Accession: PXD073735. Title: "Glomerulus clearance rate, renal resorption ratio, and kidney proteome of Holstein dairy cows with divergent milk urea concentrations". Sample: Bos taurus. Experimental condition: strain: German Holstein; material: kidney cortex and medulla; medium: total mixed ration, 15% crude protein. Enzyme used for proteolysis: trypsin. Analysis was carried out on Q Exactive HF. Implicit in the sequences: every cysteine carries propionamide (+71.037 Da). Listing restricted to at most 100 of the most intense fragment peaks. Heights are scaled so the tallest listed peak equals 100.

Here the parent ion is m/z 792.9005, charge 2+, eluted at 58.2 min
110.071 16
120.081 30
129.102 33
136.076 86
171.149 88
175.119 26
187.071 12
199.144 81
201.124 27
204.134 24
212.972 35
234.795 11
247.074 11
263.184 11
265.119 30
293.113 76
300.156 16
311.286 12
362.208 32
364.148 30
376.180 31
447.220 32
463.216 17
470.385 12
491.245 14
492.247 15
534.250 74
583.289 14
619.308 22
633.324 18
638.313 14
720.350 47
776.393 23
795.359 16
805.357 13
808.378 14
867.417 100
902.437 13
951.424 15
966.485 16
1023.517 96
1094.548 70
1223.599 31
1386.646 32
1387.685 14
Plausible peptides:
  VVYEAGVFSVSAGDGK 0.99
Formula: C71H109N17O24 | Theoretical neutral mass: 1583.7831 Da | Explained intensity: 77% | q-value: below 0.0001 | Protein match: Dihydropyrimidinase (DPYS, E1BFN6) | Species: Bos taurus
Ions assigned: 867.417 -> y9, 1023.517 -> y11, 171.149 -> a2, 136.076 -> immonium Y, 199.144 -> b2, 293.113 -> int(YE), 534.250 -> y6, 1094.548 -> y12, 720.350 -> y8, 129.102 -> y1-H2O, 447.220 -> y5, 362.208 -> b3, 1386.646 -> y14, 376.180 -> y4, 1223.599 -> y13, 120.081 -> immonium F, 265.119 -> int(YE-CO), 364.148 -> int(YEA), 204.134 -> y2, 619.308 -> b6, 633.324 -> y7, 463.216 -> int(VYEA), 966.485 -> y10, 491.245 -> b4